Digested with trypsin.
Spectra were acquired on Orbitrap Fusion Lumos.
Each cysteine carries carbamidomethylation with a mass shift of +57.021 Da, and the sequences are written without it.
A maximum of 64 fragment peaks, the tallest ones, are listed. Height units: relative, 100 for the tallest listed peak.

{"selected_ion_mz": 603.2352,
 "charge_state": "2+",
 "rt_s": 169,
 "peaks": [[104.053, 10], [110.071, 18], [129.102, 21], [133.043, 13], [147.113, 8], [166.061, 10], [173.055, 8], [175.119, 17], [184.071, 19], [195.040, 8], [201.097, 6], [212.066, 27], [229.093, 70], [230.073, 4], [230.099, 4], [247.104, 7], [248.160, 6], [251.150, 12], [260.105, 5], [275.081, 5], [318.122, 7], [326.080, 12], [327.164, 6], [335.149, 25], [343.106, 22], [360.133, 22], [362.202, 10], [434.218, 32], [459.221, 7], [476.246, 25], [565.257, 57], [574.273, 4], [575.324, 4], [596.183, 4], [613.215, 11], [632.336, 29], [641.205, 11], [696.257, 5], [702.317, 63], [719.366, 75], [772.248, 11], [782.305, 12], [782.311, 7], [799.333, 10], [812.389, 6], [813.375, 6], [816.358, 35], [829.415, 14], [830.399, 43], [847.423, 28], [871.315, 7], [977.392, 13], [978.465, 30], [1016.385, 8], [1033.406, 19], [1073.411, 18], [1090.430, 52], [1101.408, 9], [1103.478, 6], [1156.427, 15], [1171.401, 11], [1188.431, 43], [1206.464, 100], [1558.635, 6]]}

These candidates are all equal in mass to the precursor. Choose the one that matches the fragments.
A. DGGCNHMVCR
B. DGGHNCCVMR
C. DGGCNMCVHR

The answer is A, DGGCNHMVCR. Totals of matched b and y ions: 12 for A, 7 for B and 7 for C.

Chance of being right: 0.99
Matched peaks:
104.053	immonium M
110.071	immonium H
133.043	immonium C(cam)
173.055	b2
175.119	y1
212.066	b3-H2O
275.081	int(GGC)
318.122	y2-NH3
335.149	y2
434.218	y3
565.257	y4
613.215	a6
641.205	b6
702.317	y5
772.248	b7
799.333	y6-NH3
816.358	y6
871.315	b8
1016.385	y8-NH3
1033.406	y8
1073.411	y9-NH3
1090.430	y9